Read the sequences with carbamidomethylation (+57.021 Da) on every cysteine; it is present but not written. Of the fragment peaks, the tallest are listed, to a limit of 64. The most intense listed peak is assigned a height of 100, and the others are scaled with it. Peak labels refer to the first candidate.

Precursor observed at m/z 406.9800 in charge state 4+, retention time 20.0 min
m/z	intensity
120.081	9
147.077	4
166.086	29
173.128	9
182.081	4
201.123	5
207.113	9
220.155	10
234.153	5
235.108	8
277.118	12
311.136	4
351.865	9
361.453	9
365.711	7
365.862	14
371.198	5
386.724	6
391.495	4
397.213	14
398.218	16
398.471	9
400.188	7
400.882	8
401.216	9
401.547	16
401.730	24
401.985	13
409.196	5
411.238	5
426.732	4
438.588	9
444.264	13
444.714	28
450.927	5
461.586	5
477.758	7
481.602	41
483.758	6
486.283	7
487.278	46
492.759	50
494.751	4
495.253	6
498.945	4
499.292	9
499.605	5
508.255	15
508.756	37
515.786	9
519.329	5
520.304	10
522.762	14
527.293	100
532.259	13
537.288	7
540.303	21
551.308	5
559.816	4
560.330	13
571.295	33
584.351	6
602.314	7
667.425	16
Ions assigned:
  166.086 y1 +F
  571.295 y9^2
  499.605 y13^3
  559.816 b10^2
  411.238 b11^3 +L
  444.264 b12^3 +V
  487.278 b13^3 +E
  277.118 y2-H2O
  234.153 b5-NH3^2
  551.308 b10-NH3^2
  120.081 F immonium
Sequences that fit:
- KKAGVPPM[Oxidation]RHLVEF: 99%
Modified residues: oxidation on M8 | Error: -0.6 ppm | Bonds covered: 6 of 13 | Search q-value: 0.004 | From protein: Large ribosomal subunit protein uL3c (CHLRE_48g761197v5, A8JE35) | Residues: 112-125 | Organism: Chlamydomonas reinhardtii | Measured neutral mass: 1623.891 Da | Residues whose order the peaks leave open: K2-V5, P6-H10

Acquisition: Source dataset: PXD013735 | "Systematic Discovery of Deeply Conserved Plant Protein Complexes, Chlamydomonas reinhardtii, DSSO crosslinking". Sample organism: Chlamydomonas reinhardtii. Sample conditions: run type: fraction series; strain: UTEX 90; material: whole-cell native extract; treatment: DSSO crosslinking (0.5 mM, 1 hour); extract: size exclusion chromatography fraction of native extract; fraction: SEC fraction 13. Enzyme: chymotrypsin. The spectra come from Orbitrap Fusion Lumos, and fragmentation was by CID.